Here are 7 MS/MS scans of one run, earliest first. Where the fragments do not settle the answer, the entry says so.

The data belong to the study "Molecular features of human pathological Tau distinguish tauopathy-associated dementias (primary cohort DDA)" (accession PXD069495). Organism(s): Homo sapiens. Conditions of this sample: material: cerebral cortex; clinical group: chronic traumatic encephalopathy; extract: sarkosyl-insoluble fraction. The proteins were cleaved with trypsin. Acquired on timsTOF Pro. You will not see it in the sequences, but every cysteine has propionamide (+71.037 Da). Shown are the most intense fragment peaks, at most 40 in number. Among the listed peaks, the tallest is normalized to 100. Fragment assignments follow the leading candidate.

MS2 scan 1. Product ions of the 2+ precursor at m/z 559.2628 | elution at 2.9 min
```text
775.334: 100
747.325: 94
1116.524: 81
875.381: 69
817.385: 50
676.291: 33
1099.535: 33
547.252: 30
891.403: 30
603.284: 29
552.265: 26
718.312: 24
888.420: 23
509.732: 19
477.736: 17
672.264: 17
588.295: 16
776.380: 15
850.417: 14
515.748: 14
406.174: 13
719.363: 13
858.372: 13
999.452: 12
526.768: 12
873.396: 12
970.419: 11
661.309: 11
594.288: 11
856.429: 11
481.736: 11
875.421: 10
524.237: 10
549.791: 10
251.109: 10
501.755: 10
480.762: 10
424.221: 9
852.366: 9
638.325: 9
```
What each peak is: b4-H2O (424.221), y4 (547.252), y5 (676.291), y6 (747.325), y7-NH3 (858.372), y7 (875.381)
Candidates, best first:
1. ELQAEQEDR, probable
Chemical formula: C44H72N14O20 | Calculated monoisotopic mass: 1116.5047 Da | Intensity explained: 26% | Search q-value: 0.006 | Source protein: Vigilin (HDLBP, Q00341) | Taxon: Homo sapiens

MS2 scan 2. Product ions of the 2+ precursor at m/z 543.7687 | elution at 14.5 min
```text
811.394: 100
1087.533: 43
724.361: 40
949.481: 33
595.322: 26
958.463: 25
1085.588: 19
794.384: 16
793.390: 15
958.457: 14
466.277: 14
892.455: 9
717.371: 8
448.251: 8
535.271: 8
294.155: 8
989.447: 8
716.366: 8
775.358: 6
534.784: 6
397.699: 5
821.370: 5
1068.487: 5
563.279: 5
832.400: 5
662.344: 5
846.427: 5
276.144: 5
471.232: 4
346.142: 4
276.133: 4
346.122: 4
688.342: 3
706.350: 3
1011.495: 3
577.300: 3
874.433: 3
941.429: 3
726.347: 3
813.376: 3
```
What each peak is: b3-H2O (276.144), b3 (294.155), y4 (448.251), y5 (563.279), y6 (662.344), y7 (793.390), y8-H2O (874.433), y8 (892.455), y9 (949.481)
Candidates, best first:
1. HGVMVDATTR, probable
Chemical formula: C44H75N15O15S | Calculated monoisotopic mass: 1085.5288 Da | Intensity explained: 18% | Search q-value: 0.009 | Source protein: Ankyrin-1 (ANK1, P16157) | Taxon: Homo sapiens
Another precursor seems to contribute: GAFSEEYKR (2+), giving b3 (276.133), y3 (466.277), y4 (595.322), y5 (724.361), y6 (811.394), y7 (958.463)

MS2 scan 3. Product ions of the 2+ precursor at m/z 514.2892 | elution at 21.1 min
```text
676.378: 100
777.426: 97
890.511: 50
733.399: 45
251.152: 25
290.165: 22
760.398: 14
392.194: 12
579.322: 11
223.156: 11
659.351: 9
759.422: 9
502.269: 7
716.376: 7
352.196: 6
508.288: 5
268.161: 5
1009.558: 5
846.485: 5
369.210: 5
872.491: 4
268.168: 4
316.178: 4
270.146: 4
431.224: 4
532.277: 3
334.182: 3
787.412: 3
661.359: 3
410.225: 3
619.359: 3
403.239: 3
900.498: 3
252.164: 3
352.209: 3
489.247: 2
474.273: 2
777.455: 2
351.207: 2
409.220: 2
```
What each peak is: a2 (223.156), b2 (251.152), b3-H2O (334.182), b3 (352.196), b4 (409.220), y4-NH3 (489.247), y5 (619.359), y6-NH3 (659.351), y6 (676.378), y7-H2O (759.422), y7-NH3 (760.398), y7 (777.426), y8-H2O (872.491), y8 (890.511)
Candidates, best first:
1. HITGLCGKK, likely

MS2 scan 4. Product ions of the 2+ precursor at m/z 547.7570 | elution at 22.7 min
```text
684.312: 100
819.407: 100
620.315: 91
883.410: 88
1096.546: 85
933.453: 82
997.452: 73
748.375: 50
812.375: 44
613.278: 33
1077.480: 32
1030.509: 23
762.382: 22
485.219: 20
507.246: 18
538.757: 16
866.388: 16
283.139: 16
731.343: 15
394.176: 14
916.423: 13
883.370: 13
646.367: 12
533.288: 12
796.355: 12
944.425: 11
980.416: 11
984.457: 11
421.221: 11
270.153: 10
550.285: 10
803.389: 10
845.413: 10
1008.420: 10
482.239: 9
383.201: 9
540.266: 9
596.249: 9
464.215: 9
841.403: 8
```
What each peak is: no ion series assigned
Candidates, best first: no reliable match

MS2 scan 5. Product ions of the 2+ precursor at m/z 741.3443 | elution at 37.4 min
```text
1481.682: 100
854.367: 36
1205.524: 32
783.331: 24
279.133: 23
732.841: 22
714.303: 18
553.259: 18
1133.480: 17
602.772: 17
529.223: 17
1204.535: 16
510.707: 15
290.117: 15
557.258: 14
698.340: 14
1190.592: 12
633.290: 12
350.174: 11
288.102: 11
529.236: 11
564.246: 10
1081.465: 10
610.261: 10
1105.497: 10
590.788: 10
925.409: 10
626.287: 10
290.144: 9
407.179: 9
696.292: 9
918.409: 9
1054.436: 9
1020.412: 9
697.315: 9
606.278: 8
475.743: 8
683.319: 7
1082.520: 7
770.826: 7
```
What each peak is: no ion series assigned
Candidates, best first: no reliable match

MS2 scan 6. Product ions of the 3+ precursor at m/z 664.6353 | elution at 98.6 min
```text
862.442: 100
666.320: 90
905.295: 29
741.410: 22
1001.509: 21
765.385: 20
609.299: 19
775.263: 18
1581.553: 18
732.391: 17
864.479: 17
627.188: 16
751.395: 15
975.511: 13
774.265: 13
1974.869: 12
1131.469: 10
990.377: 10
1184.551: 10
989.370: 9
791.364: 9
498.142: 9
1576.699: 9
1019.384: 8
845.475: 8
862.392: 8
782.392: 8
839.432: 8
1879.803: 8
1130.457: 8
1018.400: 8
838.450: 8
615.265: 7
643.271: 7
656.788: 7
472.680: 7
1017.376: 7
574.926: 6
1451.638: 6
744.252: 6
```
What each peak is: no ion series assigned
Candidates, best first: unidentified

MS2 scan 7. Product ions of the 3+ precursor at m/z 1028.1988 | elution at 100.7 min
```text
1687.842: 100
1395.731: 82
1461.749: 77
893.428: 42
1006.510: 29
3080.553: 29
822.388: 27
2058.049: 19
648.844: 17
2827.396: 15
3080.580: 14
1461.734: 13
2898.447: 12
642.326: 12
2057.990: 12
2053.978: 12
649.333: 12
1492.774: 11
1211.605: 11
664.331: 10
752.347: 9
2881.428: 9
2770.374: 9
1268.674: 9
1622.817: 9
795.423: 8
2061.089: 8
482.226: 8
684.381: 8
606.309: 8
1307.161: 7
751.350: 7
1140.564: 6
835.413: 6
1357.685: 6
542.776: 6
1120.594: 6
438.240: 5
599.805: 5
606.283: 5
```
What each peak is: y14 2+ (795.423), b16-H2O 2+ (835.413), y9 (1140.564), y12 (1395.731), y13 (1492.774), b16 (1687.842)
Candidates, best first:
1. KPRPGQQDGKEGSQPPPASGYWVYSPIR, possible
2. LAEEAFFRGVSQGRGGLGSIFVWASGNGGR, unlikely